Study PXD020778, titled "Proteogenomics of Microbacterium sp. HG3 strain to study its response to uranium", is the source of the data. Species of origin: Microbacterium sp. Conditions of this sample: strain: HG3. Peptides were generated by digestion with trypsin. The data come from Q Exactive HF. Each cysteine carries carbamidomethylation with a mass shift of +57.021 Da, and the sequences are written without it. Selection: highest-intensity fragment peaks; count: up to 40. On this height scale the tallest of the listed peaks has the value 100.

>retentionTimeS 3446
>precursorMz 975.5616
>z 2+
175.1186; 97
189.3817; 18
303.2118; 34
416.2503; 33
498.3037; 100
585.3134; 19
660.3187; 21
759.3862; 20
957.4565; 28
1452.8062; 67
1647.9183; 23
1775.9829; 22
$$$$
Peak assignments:
mz,ion
175.1186,y1
303.2118,y2
1452.8062,y13
498.3037,b4
1647.9183,b15
1775.9829,b16
Suggested sequence: RLIDLGAPEIIVNNEKR (prob. 60%)